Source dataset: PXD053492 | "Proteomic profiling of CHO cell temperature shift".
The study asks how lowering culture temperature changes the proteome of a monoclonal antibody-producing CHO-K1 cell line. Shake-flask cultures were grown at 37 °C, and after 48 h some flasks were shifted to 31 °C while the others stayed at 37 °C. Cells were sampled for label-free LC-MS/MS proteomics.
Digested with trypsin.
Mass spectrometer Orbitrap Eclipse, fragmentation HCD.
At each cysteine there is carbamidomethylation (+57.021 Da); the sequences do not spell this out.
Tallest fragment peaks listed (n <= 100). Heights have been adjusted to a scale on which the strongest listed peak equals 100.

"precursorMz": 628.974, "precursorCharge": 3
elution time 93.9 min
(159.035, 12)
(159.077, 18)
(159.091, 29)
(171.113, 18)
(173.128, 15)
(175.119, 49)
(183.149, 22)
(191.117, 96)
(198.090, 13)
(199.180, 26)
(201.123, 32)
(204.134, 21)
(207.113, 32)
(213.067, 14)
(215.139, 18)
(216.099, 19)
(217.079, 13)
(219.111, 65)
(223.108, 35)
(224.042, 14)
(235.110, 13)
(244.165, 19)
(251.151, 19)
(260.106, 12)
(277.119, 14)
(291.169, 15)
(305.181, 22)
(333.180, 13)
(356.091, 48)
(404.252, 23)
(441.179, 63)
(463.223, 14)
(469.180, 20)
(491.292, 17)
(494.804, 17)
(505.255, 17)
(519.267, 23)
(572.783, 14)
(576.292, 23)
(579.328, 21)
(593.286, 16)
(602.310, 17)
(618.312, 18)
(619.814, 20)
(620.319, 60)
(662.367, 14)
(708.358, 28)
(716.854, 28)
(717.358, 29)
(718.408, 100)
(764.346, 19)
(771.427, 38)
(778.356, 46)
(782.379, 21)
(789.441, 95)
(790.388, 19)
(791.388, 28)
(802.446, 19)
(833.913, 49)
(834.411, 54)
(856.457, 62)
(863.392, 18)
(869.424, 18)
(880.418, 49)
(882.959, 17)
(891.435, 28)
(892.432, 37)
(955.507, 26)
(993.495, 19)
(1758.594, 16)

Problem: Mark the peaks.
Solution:
- 191.117: a2
- 204.134: y2
- 219.111: b2
- 291.169: y3
- 404.252: y4
- 519.267: y5
- 602.310: y6-H2O
- 620.319: y6
- 708.358: y13-NH3²⁺
- 716.854: y13²⁺
- 717.358: y13²⁺ isotope
- 790.388: y14²⁺
- 833.913: y15²⁺
- 834.411: y15²⁺ isotope
- 856.457: y8
- 869.424: y16²⁺
- 955.507: y9

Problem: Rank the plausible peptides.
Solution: FASFNDTFVHVTDLSGK
Estimated probability: 99%

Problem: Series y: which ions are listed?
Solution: y2, y3, y4, y5, y6, y8, y9, y13, y14, y15 and y16.

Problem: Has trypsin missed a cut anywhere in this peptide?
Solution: It has none.

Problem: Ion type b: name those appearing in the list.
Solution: b2.

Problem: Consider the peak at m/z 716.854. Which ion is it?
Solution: The ion y13²⁺ accounts for m/z 716.854: the last 13 residues (NDTFVHVTDLSGK), charge 2+.